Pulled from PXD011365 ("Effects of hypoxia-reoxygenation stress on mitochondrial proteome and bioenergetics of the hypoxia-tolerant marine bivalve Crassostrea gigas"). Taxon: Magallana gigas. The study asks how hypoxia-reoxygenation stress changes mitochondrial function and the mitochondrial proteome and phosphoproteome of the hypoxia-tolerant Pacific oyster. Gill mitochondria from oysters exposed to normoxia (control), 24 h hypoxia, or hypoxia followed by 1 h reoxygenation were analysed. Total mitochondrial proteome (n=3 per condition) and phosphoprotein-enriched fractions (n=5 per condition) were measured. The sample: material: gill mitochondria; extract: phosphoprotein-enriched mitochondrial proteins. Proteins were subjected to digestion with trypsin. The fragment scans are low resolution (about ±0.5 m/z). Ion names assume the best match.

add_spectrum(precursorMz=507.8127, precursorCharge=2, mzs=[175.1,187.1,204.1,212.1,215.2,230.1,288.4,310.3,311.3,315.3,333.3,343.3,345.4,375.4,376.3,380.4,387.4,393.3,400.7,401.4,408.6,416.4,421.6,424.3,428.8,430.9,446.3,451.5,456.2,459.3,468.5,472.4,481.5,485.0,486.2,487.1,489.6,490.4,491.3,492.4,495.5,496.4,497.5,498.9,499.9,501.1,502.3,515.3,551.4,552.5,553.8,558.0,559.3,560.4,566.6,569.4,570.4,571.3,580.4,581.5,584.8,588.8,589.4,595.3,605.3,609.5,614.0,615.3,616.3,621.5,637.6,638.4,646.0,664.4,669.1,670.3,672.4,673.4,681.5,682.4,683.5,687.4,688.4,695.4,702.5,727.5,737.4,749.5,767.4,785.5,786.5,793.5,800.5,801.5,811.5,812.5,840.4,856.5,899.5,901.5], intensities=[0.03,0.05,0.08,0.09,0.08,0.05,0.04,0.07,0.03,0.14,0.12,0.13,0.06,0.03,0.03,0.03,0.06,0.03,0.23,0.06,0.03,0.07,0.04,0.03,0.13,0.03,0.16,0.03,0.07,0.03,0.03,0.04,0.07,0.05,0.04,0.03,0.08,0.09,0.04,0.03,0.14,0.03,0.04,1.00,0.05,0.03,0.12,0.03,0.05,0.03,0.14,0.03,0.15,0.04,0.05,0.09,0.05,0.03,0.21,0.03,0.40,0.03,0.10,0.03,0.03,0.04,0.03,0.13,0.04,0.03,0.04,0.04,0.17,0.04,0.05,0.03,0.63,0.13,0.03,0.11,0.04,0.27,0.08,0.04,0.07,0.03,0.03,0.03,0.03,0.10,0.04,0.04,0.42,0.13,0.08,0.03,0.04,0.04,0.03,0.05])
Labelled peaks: 204.1 (y(2)), 215.2 (b(2)), 310.3 (b(3)-H2O), 333.3 (y(3)), 400.7 (y(7) 2+), 446.3 (y(4)), 498.9 (prec-H2O 2+), 551.4 (b(5)-H2O), 559.3 (y(5)), 560.4 (y(5) M+1), 569.4 (b(5)), 682.4 (b(6)), 683.5 (b(6) M+1), 687.4 (y(6)), 688.4 (y(6) M+1), 793.5 (b(7)-H2O), 800.5 (y(7)), 801.5 (y(7) M+1), 811.5 (b(7)), 812.5 (b(7) M+1), 901.5 (y(8))
Ranking:
1. LTIQIIEGK (very high, 99%)
Mods: none; Elemental formula: C46H83N11O14; Calculated monoisotopic mass: 1013.6121 Da; Precursor mass error: -1.2 ppm; Matched intensity: 38%; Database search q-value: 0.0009; Observed mass: 1013.611 Da; Stretches of unproven order: G8-K9